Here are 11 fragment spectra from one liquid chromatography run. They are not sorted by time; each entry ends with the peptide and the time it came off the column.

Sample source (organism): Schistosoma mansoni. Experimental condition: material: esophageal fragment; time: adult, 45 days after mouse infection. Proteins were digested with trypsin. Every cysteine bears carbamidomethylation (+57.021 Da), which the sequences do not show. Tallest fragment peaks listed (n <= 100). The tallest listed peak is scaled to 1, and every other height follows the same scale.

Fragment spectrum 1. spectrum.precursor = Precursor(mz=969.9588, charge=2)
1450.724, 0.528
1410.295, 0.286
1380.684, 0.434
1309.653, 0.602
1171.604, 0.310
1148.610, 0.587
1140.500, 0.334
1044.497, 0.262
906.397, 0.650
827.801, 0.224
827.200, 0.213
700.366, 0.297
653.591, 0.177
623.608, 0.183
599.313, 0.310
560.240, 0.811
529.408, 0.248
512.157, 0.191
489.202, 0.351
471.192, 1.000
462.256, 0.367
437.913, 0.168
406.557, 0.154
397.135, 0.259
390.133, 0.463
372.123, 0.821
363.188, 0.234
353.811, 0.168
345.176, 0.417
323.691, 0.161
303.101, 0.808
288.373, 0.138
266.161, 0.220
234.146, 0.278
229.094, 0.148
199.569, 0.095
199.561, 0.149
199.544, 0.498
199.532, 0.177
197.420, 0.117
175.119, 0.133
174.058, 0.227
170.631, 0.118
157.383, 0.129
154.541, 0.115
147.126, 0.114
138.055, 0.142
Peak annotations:
mz,ion
234.146,y2
363.188,y3
462.256,y4
599.313,y5
700.366,y6
1171.604,y10
1450.724,y13
174.058,b1
303.101,b2
390.133,b3
489.202,b4
560.240,b5
1140.500,b10
345.176,y3-18
372.123,b3-18
471.192,b4-18
266.161,internal-HK
Possible sequences:
#1 (ac)-MESVAAHKDEVTHVESK	good, 90%
Elution time: 32.8 minutes

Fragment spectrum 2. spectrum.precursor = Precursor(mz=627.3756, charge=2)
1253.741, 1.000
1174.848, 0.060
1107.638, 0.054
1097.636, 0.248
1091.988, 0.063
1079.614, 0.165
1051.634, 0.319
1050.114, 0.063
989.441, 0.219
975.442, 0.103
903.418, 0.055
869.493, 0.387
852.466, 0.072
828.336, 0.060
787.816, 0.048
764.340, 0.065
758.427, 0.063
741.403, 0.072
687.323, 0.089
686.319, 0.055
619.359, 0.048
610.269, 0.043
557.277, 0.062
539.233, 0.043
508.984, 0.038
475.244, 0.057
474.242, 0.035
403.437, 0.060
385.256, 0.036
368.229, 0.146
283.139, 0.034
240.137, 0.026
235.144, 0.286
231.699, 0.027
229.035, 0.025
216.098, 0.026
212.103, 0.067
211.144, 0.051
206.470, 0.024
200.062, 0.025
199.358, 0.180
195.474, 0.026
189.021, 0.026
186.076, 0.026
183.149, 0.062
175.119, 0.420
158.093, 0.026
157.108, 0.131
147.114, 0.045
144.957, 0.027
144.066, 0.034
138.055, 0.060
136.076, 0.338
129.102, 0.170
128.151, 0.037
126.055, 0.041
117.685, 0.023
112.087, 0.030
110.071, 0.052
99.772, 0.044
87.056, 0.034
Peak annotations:
mz,ion
175.119,y1
385.256,y3
1097.636,y10
557.277,b5
741.403,b7
869.493,b8
1079.614,b10
157.108,y1-18
158.093,y1-17
368.229,y3-17
852.466,b8-17
1051.634,a10
1253.741,prec
112.087,imm. R-17
Possible sequences:
#1 RGQSQIAKPIR	firm, 99%
Elution time: 19.7 minutes

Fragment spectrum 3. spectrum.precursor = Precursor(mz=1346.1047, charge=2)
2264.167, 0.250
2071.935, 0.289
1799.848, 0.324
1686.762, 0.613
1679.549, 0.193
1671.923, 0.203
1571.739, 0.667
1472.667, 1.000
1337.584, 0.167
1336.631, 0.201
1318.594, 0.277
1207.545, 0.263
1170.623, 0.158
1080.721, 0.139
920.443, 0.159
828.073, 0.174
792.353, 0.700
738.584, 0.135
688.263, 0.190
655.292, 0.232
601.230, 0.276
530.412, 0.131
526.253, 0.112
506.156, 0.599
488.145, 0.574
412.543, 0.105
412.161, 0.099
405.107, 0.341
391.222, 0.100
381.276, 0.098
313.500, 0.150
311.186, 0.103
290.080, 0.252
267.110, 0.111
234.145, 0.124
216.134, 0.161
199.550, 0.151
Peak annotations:
mz,ion
234.145,y2
526.253,y4
655.292,y5
792.353,y6
920.443,y7
1207.545,y10
1472.667,y12
1571.739,y13
1686.762,y14
1799.848,y15
290.080,b2
405.107,b3
506.156,b4
216.134,y2-18
1318.594,y11-17
488.145,b4-18
601.230,b5-18
688.263,b6-18
1337.584,prec-17(2+)
267.110,internal-HE
Possible sequences:
#1 CEDTISWLDVHQSAEKHEYESK	firm, 99%
Elution time: 41.6 minutes

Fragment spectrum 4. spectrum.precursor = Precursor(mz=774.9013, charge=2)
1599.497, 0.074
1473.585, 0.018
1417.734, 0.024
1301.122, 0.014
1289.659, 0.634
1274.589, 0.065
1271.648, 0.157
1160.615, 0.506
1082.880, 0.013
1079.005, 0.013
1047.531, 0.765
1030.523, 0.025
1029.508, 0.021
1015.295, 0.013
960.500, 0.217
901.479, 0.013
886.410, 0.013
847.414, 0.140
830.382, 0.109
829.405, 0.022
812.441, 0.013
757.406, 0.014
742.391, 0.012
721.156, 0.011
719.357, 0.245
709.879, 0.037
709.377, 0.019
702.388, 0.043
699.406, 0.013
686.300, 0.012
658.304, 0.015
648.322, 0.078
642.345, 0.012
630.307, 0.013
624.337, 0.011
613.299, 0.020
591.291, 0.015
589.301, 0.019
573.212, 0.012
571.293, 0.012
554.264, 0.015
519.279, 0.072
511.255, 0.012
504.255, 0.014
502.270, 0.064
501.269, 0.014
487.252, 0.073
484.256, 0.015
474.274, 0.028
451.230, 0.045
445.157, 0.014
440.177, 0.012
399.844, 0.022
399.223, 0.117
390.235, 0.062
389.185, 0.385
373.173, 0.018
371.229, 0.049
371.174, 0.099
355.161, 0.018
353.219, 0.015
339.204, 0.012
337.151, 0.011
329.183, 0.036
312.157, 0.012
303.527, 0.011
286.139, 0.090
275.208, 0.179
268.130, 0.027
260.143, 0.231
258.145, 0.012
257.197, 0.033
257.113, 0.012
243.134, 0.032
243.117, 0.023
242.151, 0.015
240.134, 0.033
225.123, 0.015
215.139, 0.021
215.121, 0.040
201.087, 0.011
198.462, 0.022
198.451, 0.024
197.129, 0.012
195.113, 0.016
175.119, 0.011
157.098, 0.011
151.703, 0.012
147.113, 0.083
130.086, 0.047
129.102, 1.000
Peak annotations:
mz,ion
147.113,y1
275.208,y2
390.235,y3
519.279,y4
648.322,y5
719.357,y6
847.414,y7
960.500,y8
1047.531,y9
1160.615,y10
1289.659,y11
709.377,y12(2+)
260.143,b2
389.185,b3
502.270,b4
589.301,b5
702.388,b6
901.479,b8
1030.523,b9
1274.589,b11
129.102,y1-18
130.086,y1-17
257.197,y2-18
501.269,y4-18
630.307,y5-18
829.405,y7-18
830.382,y7-17
1271.648,y11-18
243.117,b2-17
371.174,b3-18
484.256,b4-18
571.293,b5-18
812.441,b7-18
474.274,a4
201.087,internal-AE
215.139,internal-EI-28
225.123,internal-EI-18
240.134,internal-KE-18
242.151,internal-LQ
243.134,internal-EI
258.145,internal-KE
329.183,internal-SLQ
353.219,internal-KEI-18
355.161,internal-EDK-18
371.229,internal-KEI
373.173,internal-EDK
445.157,internal-AEED
Possible sequences:
#1 MKEISLQAEEDKK	firm, 99%
Elution time: 26.9 minutes

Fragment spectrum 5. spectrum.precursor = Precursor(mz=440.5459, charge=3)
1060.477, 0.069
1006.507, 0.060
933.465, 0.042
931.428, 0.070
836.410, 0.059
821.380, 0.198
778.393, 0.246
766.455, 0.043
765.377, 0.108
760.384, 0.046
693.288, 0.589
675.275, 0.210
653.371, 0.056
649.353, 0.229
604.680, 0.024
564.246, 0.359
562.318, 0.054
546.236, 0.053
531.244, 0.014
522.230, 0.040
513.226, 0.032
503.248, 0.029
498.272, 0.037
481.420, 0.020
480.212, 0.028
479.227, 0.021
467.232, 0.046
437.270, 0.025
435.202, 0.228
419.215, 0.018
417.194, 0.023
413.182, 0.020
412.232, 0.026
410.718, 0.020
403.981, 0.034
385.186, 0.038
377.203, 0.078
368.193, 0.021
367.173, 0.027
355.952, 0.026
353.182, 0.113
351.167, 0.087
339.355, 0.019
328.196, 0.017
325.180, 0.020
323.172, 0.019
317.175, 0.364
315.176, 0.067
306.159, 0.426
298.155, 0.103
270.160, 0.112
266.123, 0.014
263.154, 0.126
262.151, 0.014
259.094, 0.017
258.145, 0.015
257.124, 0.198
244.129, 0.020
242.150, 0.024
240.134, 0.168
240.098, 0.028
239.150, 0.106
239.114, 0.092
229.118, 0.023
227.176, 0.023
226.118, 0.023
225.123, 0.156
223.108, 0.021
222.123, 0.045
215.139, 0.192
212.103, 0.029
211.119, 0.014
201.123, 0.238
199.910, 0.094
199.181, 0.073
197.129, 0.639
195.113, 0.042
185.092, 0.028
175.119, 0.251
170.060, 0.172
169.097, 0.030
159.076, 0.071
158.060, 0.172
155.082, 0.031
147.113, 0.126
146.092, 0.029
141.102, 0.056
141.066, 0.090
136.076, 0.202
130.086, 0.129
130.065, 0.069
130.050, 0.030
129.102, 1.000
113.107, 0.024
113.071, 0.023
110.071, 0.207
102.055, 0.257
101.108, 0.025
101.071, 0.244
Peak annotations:
mz,ion
175.119,y1
306.159,y2
435.202,y3
564.246,y4
693.288,y5
821.380,y6
417.194,y3-18
546.236,y4-18
675.275,y5-18
931.428,y7-18
1060.477,y8-17
225.123,b2-18
353.182,b3-18
102.055,a1
215.139,a2
101.071,imm. Q
101.108,imm. K
Possible sequences:
#1 ELQQKEEEMR	firm, 99%
Looks chimeric with: WKDIESGKTEK (3+, m/z 440.90): y1 147.113, y3 377.203, y5 562.318, y6 649.353, y7 778.393, y9 1006.507
Elution time: 20.0 minutes

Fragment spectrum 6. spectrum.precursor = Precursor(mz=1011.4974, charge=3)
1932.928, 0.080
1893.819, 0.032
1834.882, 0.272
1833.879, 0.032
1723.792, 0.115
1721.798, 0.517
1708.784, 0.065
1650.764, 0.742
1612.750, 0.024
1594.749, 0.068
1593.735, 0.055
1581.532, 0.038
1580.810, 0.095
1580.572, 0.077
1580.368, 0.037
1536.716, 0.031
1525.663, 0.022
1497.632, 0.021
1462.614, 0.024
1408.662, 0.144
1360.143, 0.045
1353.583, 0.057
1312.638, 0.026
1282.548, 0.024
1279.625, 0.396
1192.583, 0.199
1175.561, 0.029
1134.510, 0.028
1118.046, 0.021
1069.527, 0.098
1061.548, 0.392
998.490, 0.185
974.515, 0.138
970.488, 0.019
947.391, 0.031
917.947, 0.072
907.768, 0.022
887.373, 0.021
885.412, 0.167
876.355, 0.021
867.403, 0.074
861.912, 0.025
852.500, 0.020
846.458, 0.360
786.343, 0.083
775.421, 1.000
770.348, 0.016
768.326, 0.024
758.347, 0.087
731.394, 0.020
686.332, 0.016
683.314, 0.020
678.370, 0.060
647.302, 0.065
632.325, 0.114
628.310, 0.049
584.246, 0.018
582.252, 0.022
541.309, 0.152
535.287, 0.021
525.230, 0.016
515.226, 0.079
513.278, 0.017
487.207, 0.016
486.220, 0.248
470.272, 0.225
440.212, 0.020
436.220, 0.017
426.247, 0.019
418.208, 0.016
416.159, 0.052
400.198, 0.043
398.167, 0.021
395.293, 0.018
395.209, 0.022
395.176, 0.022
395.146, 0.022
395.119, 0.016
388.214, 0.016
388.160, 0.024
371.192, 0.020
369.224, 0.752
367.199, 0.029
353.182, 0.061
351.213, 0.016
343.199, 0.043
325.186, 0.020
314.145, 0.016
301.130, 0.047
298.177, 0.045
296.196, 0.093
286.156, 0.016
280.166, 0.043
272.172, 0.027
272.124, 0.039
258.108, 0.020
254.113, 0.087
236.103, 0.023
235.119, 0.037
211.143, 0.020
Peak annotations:
mz,ion
272.172,y2
369.224,y3
470.272,y4
541.309,y5
678.370,y6
775.421,y7
388.214,y7(2+)
846.458,y8
974.515,y9
1061.548,y10
1192.583,y11
1279.625,y12
1408.662,y13
1536.716,y14
1593.735,y15
1650.764,y16
1721.798,y17
1834.882,y18
917.947,y18(2+)
1360.143,y27(2+)
351.213,y3-18
1175.561,y11-17
296.196,b3-18
211.143,internal-LP
235.119,internal-PH
254.113,internal-PSS-18
258.108,internal-QE
272.124,internal-PSS
280.166,internal-SLP-18
286.156,internal-WV
298.177,internal-SLP
301.130,internal-GGW
314.145,internal-AGGQ
367.199,internal-ATPP
371.192,internal-PSSV
400.198,internal-GGWV
416.159,internal-DGGW
486.220,internal-PSSVD
1594.749,y15 13C
Possible sequences:
#1 LSLPSSVDGGWVIAGGQESMSQAPHATPPR	firm, 99%
Elution time: 59.6 minutes

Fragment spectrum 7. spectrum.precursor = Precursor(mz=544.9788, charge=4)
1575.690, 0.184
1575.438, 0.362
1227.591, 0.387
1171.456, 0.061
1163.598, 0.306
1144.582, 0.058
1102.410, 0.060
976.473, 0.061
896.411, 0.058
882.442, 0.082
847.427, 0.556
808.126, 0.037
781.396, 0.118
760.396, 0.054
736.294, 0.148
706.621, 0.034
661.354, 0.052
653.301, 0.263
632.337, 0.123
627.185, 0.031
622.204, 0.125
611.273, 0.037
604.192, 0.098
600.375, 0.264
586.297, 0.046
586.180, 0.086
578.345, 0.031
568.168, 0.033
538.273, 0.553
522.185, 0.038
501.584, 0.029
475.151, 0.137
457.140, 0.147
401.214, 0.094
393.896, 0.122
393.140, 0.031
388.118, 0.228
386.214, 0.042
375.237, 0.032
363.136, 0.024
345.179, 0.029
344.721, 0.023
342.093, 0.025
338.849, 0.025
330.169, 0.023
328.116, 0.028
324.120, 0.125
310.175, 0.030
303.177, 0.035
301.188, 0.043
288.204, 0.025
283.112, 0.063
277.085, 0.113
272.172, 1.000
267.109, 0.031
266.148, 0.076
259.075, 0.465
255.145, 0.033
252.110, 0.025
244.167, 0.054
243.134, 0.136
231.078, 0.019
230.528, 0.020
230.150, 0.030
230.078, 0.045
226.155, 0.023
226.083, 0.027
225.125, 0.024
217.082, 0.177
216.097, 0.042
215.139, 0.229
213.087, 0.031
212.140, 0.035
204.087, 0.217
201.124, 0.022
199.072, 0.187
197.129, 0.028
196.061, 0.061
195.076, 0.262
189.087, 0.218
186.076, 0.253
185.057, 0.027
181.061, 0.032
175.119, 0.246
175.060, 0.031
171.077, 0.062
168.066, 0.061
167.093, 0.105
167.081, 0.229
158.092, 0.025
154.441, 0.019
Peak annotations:
mz,ion
175.119,y1
272.172,y2
401.214,y3
538.273,y4
653.301,y5
781.396,y6
882.442,y7
277.085,b2
622.204,b5
158.092,y1-17
255.145,y2-17
213.087,b2-64
259.075,b2-18
388.118,b3-18
475.151,b4-18
604.192,b5-18
345.179,internal-DTK
Possible sequences:
#1 EM(ox)ESELSENDDTKDHEPR	firm, 99%
Elution time: 21.6 minutes

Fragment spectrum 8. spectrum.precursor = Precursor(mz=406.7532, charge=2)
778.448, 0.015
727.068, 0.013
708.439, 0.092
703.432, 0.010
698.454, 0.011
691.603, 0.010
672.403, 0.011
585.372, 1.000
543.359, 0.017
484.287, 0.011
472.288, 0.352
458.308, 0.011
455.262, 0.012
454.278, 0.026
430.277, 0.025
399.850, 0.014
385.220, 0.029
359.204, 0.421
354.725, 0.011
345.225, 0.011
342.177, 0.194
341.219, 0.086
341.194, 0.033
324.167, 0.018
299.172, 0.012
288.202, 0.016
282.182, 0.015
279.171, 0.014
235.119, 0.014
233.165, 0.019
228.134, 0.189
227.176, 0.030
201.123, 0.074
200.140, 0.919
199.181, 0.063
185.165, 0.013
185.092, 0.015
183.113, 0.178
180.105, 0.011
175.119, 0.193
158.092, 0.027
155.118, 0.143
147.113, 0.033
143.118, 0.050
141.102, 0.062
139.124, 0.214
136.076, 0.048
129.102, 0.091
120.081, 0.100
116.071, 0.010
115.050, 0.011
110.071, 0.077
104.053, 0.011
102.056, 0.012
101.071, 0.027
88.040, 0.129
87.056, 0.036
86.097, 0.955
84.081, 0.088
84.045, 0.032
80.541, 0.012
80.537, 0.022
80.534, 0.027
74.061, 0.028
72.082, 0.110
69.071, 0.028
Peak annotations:
mz,ion
175.119,y1
359.204,y3
472.288,y4
585.372,y5
698.454,y6
228.134,b2
341.219,b3
158.092,y1-17
341.194,y3-18
342.177,y3-17
454.278,y4-18
455.262,y4-17
87.056,a1
200.140,a2
185.092,internal-PS
199.181,internal-IL-28
227.176,internal-IL
86.097,imm. L/I
Possible sequences:
#1 NILIPSR	good, 95%
Elution time: 38.8 minutes

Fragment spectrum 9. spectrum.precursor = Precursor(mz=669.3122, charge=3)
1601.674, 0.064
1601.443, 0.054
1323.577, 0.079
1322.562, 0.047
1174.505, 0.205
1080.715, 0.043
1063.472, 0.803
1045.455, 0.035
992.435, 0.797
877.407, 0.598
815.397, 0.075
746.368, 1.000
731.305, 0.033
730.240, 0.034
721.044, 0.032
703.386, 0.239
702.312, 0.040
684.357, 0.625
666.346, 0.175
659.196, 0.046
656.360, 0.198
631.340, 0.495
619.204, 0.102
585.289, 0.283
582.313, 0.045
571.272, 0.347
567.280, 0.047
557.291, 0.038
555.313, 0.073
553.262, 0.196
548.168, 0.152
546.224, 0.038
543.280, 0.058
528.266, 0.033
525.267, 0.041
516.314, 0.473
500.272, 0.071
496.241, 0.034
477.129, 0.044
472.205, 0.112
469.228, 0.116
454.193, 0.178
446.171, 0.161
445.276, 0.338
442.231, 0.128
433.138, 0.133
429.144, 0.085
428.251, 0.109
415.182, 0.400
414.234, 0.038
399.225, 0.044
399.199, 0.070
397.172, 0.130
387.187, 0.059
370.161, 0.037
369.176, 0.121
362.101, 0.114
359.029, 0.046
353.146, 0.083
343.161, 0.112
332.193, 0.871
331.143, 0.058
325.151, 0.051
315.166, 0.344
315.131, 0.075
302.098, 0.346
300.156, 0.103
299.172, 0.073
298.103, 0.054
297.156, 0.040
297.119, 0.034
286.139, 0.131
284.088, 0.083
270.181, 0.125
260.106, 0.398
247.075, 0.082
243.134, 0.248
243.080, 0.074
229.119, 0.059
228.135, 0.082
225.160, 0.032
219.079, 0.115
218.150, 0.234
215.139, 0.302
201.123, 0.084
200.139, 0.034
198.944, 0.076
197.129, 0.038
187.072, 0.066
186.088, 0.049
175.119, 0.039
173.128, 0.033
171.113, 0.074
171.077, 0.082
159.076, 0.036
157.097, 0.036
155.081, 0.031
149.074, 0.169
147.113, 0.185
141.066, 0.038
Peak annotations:
mz,ion
147.113,y1
218.150,y2
332.193,y3
445.276,y4
516.314,y5
631.340,y6
746.368,y7
877.407,y8
992.435,y9
1063.472,y10
1322.562,y12
243.134,b2
300.156,b3
415.182,b4
528.266,b5
585.289,b6
684.357,b7
815.397,b8
200.139,y2-18
201.123,y2-17
315.166,y3-17
428.251,y4-17
1045.455,y10-18
1174.505,y11-17
702.312,y13-18(2+)
397.172,b4-18
567.280,b6-18
666.346,b7-18
215.139,a2
387.187,a4
500.272,a5
557.291,a6
656.360,a7
157.097,internal-GV
159.076,internal-EG-28
171.113,internal-IG
186.088,internal-NA
187.072,internal-EG
219.079,internal-DM-28
228.135,internal-IN
229.119,internal-DI
247.075,internal-DM
260.106,internal-MQ
270.181,internal-IGV
284.088,internal-EGD-18
286.139,internal-GDI
299.172,internal-AIN
302.098,internal-EGD
315.131,internal-QAD
331.143,internal-MQA
343.161,internal-GDIG
362.101,internal-DMD
433.138,internal-ADMD
446.171,internal-MQAD
477.129,internal-DMDD
Possible sequences:
#1 LEGDIGVMQADMDDAINAK	firm, 99%
Elution time: 61.6 minutes

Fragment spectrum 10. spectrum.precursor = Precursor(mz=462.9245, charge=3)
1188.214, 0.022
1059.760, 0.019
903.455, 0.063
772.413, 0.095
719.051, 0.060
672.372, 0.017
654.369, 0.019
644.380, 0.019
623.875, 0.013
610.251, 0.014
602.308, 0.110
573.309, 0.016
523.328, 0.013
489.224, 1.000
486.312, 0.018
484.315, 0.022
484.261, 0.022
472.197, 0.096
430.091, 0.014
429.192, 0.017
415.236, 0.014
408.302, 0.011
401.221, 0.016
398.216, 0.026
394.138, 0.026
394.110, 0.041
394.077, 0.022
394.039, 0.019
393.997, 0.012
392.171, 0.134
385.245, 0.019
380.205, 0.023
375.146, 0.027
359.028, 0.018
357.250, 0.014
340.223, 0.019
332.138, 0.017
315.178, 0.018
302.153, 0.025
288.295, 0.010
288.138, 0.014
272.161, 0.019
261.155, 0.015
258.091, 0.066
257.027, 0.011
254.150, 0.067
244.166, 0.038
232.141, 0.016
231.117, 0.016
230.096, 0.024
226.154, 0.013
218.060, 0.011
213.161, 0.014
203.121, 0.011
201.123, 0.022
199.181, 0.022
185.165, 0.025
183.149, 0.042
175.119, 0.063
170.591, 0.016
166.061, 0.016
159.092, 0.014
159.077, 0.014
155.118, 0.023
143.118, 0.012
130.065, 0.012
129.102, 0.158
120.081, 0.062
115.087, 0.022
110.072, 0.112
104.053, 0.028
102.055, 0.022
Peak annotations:
mz,ion
175.119,y1
232.141,y2
392.171,y3
489.224,y4
602.308,y5
772.413,y7
903.455,y8
159.077,b2
272.161,b3
385.245,b4
484.315,b5
672.372,b7
375.146,y3-17
472.197,y4-17
254.150,b3-18
654.369,b7-18
244.166,a3
357.250,a4
644.380,a7
185.165,internal-IV-28
201.123,internal-SL
203.121,internal-VM-28
213.161,internal-IV
218.060,internal-CG
230.096,internal-PC-28
231.117,internal-VM
258.091,internal-PC
288.138,internal-VMG
302.153,internal-MGL
401.221,internal-IVMG
415.236,internal-MGLL
484.261,internal-LLPC
104.053,imm. M
Possible sequences:
#1 ASLIVMGLLPCGR	firm, 99%
Elution time: 67.2 minutes

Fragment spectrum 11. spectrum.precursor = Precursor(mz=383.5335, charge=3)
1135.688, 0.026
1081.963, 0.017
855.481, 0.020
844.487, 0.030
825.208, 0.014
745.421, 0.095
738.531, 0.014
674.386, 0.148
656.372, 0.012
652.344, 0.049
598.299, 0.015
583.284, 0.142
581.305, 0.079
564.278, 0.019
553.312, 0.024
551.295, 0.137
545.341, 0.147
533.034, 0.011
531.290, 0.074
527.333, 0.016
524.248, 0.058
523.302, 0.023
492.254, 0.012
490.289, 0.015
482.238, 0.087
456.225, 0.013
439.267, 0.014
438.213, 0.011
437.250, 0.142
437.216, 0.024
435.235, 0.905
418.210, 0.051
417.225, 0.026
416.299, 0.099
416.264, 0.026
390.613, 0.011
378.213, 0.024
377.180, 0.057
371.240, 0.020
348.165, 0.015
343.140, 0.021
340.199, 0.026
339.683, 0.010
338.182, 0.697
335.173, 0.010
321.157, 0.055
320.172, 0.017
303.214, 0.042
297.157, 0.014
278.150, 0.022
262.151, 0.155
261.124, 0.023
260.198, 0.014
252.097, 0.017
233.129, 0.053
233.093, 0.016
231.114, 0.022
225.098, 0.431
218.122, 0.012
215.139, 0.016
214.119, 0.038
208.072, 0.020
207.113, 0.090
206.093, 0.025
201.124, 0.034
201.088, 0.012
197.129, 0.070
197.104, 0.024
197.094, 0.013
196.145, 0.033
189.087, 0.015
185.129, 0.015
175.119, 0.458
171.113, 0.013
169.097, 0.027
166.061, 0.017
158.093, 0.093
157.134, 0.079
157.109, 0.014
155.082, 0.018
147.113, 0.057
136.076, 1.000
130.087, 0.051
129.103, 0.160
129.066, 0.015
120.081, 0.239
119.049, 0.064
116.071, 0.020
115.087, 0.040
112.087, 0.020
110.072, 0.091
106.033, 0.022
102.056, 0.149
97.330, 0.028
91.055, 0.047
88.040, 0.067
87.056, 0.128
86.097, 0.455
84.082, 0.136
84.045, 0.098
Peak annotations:
mz,ion
175.119,y1
435.235,y3
218.122,y3(2+)
598.299,y4
225.098,b2
338.182,b3
437.250,b4
551.295,b5
157.109,y1-18
158.093,y1-17
321.157,y2-17
417.225,y3-18
418.210,y3-17
348.165,y5-17(2+)
320.172,b3-18
197.104,a2
523.302,a5
214.119,internal-VN
233.129,internal-YP-28
261.124,internal-YP
377.180,internal-VNY
86.097,imm. L/I
87.056,imm. N
110.072,imm. H
112.087,imm. R-17
136.076,imm. Y
Possible sequences:
#1 SHIVNYPYR	firm, 99%
Elution time: 30.4 minutes